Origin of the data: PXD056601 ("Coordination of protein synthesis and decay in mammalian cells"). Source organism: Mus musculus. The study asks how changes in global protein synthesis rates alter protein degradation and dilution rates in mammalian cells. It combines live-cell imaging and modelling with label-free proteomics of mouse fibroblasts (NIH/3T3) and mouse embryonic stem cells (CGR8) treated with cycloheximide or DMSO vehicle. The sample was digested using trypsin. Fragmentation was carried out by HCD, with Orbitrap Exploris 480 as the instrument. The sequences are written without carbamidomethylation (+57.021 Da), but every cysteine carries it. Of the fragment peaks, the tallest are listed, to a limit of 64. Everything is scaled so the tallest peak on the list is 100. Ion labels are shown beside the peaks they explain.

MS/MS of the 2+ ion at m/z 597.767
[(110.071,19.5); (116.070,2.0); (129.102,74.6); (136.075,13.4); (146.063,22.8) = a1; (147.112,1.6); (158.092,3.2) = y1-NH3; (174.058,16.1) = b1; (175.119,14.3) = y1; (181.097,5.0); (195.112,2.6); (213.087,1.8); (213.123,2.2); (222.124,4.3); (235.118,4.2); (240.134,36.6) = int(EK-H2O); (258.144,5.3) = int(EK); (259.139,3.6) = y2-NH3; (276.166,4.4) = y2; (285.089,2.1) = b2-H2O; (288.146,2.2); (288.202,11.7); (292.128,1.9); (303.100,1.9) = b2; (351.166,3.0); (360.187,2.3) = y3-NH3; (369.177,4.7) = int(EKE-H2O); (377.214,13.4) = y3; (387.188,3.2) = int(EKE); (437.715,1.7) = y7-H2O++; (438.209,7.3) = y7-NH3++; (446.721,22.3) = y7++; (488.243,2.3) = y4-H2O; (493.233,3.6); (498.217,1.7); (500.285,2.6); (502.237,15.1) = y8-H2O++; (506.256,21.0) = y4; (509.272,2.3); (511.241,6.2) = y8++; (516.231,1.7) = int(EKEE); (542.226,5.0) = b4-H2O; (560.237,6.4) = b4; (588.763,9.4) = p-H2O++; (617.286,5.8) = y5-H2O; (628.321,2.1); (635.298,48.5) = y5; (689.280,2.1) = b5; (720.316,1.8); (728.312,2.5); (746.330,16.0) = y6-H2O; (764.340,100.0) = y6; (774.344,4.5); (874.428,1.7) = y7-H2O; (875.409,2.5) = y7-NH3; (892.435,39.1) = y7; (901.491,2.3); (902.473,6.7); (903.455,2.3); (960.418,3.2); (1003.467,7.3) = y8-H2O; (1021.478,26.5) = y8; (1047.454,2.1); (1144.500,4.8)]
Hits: {"[+42.0106]-MEKEEETTR": "almost certain, 99%"}
Chemical formula: C47H79N13O21S; Calculated monoisotopic mass: 1193.5234 Da; Bond coverage: 8 of 8; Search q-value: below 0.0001; Organism: Mus musculus; Measured neutral mass: 1193.519 Da; Order taken from the database: none